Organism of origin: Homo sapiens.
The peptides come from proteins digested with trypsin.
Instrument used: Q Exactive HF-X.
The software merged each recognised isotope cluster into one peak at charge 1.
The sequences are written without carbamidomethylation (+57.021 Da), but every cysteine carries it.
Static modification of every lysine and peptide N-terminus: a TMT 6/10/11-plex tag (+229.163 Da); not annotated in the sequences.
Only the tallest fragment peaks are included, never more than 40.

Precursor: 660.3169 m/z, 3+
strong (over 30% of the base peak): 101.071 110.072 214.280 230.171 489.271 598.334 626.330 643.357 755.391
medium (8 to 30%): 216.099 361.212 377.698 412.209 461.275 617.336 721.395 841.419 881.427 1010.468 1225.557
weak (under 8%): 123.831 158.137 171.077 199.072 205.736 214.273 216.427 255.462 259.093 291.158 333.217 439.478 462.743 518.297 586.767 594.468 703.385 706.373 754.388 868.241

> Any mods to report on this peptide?
No, nothing to report.

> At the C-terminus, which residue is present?
That is glutamate (E).

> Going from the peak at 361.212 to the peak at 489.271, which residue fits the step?
They sit 128.059 apart, and that matches glutamine (Q) (residue mass 128.059).

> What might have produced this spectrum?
{"MQHQSQECKSEE": 0.99}

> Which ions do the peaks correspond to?
y4 at 721.395 | y5 at 881.427 | y6 at 1010.468 | y8 at 1225.557 | b1 at 361.212 | b2 at 489.271 | b3 at 626.330 | b4 at 754.388 | b4²⁺ at 377.698 | b5 at 841.419 | y2-H2O at 259.093 | y4-H2O at 703.385 | b5-H2O²⁺ at 412.209 | a1 at 333.217 | a2 at 461.275 | a3 at 598.334 | int QS at 216.099 | int CK at 518.297 | immonium Q at 101.071 | immonium H at 110.072 | tag ion at 230.171

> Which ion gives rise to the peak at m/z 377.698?
You are looking at b4²⁺ at m/z 377.698, which corresponds to the first 4 residues (MQHQ), charge 2+.

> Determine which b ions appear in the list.
b1, b2, b3, b4 and b5.